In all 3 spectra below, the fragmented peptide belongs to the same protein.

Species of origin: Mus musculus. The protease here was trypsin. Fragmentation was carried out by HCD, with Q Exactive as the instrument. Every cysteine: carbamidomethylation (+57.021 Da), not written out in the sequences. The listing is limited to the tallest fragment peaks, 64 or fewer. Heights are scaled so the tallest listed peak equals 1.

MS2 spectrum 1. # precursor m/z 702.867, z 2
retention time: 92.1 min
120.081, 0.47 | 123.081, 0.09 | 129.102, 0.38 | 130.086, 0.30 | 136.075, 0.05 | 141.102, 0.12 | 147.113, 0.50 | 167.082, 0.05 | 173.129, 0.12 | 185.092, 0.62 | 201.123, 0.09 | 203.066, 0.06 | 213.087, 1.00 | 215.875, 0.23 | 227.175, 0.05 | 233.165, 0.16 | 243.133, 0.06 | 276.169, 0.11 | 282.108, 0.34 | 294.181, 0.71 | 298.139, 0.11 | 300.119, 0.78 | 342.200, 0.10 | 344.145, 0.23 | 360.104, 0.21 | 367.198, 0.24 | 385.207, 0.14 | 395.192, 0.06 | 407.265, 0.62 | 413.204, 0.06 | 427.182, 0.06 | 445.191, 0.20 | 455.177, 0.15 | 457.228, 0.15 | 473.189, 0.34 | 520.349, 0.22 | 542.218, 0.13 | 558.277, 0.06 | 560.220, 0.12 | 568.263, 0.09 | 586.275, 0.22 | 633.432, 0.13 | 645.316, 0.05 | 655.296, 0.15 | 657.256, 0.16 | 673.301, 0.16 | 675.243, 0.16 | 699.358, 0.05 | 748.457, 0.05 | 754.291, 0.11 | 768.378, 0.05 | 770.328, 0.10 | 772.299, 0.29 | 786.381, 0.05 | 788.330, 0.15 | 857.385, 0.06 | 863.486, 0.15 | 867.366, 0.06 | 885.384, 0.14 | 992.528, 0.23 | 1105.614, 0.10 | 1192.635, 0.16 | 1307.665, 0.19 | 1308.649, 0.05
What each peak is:
mz,ion
147.113,y1
294.181,y2
407.265,y3
520.349,y4
633.432,y5
748.457,y6
863.486,y7
992.528,y8
1105.614,y9
1192.635,y10
1307.665,y11
213.087,b2
300.119,b3
413.204,b4
772.299,b7
885.384,b8
129.102,y1-18
130.086,y1-17
276.169,y2-18
282.108,b3-18
395.192,b4-18
754.291,b7-18
867.366,b8-18
185.092,a2
385.207,a4
857.385,a8
173.129,int(SL-28)
201.123,int(SL)
203.066,int(DS)
227.175,int(LI)
243.133,int(LE)
342.200,int(DLI)
344.145,int(DDL)
360.104,int(EDD)
445.191,int(DSLE)
457.228,int(DDLI)
473.189,int(LEDD)
120.081,immonium F
Best candidate: PDSLEDDLILFK
P(correct): 0.99

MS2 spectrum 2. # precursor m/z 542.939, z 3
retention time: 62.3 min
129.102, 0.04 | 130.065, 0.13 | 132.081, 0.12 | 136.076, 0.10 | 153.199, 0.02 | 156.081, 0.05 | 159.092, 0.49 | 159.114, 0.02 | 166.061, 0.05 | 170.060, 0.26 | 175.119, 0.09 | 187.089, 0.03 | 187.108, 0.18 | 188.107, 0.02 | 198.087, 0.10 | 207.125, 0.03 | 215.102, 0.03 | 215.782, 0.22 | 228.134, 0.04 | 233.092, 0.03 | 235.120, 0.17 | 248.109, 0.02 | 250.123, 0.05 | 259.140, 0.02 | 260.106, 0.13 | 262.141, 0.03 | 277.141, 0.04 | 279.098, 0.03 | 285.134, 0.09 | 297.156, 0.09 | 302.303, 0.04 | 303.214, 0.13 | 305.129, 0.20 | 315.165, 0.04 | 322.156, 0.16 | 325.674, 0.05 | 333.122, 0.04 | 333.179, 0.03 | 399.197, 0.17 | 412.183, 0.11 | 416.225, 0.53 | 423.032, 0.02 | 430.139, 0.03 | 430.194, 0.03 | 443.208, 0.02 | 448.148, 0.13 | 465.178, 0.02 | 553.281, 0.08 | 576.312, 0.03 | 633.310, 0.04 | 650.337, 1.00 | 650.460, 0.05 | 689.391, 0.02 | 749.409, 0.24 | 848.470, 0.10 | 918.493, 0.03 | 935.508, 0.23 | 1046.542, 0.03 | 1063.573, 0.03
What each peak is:
mz,ion
175.119,y1
416.225,y4
553.281,y5
277.141,y5^2
650.337,y6
325.674,y6^2
749.409,y7
848.470,y8
935.508,y9
1063.573,y10
465.178,b3
399.197,y4-17
633.310,y6-17
918.493,y9-17
1046.542,y10-17
322.156,a2
159.114,int(SV-28)
187.108,int(SV)
207.125,int(PH-28)
215.102,int(DV)
228.134,int(VQ)
235.120,int(PH)
279.098,int(YD)
297.156,int(VQS-18)
315.165,int(VQS)
430.194,int(DVQS)
136.076,immonium Y
159.092,immonium W
Best candidate: WYDVQSVVPHPGSR
P(correct): 0.99

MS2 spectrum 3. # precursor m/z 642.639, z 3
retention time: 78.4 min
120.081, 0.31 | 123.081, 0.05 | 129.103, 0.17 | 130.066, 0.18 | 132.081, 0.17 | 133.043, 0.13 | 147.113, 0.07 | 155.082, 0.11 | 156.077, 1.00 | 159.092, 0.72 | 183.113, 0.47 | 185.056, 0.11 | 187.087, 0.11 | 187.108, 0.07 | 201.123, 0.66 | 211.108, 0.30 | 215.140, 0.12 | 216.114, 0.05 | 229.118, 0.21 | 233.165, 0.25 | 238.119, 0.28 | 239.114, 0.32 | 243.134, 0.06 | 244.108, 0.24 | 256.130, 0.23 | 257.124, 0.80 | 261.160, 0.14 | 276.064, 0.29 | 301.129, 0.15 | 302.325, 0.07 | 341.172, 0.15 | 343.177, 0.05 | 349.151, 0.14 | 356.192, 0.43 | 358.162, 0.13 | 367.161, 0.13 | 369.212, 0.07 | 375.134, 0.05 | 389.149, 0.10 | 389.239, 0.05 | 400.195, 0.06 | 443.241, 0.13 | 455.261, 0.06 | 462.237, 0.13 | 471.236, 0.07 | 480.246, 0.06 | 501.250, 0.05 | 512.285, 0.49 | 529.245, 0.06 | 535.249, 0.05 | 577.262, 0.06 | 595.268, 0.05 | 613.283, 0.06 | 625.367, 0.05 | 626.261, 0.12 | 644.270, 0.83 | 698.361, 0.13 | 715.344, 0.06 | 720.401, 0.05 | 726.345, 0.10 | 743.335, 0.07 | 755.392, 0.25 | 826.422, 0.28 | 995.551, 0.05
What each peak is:
mz,ion
156.077,y1
257.124,y2
356.192,y3
455.261,y4
512.285,y5
698.361,y6
755.392,y7
826.422,y8
229.118,b2
358.162,b3
613.283,b6
239.114,y2-18
211.108,b2-18
595.268,b6-18
201.123,a2
155.082,int(PG)
215.140,int(TL)
216.114,int(GW-28)
238.119,int(PGT-18)
244.108,int(GW)
256.130,int(PGT)
276.064,int(CD)
301.129,int(GWG)
343.177,int(WGV)
369.212,int(PGTL)
375.134,int(CDV)
389.149,int(LCD)
400.195,int(GWGV)
529.245,int(PGTLC)
644.270,int(PGTLCD)
133.043,immonium C(cam)
159.092,immonium W
Best candidate: EVEPGTLCDVAGWGVVTH
P(correct): 0.99

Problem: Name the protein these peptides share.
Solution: Complement factor D (Cfd, P03953).

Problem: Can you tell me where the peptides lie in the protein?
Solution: WYDVQSVVPHPGSR (95-108), PDSLEDDLILFK (109-120), EVEPGTLCDVAGWGVVTH (142-159).

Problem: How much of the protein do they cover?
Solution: The protein has 259 residues and they cover 44 of them (17%).